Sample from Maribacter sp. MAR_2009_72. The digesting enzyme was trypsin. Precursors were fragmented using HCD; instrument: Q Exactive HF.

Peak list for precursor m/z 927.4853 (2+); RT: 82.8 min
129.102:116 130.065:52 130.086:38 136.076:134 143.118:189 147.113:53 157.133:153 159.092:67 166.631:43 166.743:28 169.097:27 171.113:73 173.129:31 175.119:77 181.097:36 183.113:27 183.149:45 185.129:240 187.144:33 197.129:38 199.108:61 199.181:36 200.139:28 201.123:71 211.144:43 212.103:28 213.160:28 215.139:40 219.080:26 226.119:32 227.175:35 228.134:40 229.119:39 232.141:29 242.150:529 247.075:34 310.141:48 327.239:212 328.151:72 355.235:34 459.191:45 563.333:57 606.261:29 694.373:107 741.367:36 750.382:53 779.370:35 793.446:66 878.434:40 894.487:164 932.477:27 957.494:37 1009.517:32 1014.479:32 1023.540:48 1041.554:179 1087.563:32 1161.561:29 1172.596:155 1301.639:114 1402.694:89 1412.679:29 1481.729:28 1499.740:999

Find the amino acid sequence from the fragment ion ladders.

With a charge of 2+, the precursor at m/z 927.4853 amounts to 1852.956 Da as a neutral molecule.

Series: y; read from: C-terminus; start: water plus a proton (19.018):
y1 175.119: +156.101 = R
y2 232.141: +57.022 = G
y? 563.333: +331.192 = a gap (residues unknown)
y? 694.373: +131.040 = M
y? 793.446: +99.073 = V
y? 894.487: +101.041 = T
y? 1041.554: +147.067 = F
y? 1172.596: +131.042 = M
y? 1301.639: +129.043 = E
y? 1402.694: +101.055 = T
y? 1499.740: +97.046 = P
Step from the last y ion to MH+: 354.22 = a gap (residues unknown)

b ladder from the N-terminus, baseline proton = 1.007:
b2 185.129: +184.122 = possibly A + L/I (order not shown)
b3 242.150: +57.021 = G
b4 355.235: +113.085 = L/I

Partial sequence: [gap 184.122]GLPTEMFTVM[gap 331.192]GR. L stands for leucine or isoleucine, which have the same mass.

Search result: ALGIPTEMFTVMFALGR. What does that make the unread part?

184.122 = AL (calculated 184.121)
331.192 = FAL (calculated 331.190)
Whole peptide: calculated 1852.958 Da, measured 1852.956.

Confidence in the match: 0.99
Fragment matches: 175.119: y1 +R; 232.141: y2 +G; 563.333: y5 +FAL; 694.373: y6 +M; 793.446: y7 +V; 894.487: y8 +T; 1041.554: y9 +F; 1172.596: y10 +M; 1301.639: y11 +E; 1402.694: y12 +T; 1499.740: y13 +P; 185.129: b2 +AL; 242.150: b3 +G; 355.235: b4 +I; 1023.540: y9-H2O; 1481.729: y13-H2O; 741.367: y13-H2O^2; 157.133: a2; 327.239: a4; 143.118: internal-LG-CO; 171.113: internal-LG; 173.129: internal-TV-CO; 181.097: internal-PT-H2O; 183.113: internal-TV-H2O; 183.149: internal-IP-CO; 199.108: internal-PT; 201.123: internal-TV; 211.144: internal-IP; 310.141: internal-PTE-H2O; 328.151: internal-PTE; 459.191: internal-PTEM; 606.261: internal-PTEMF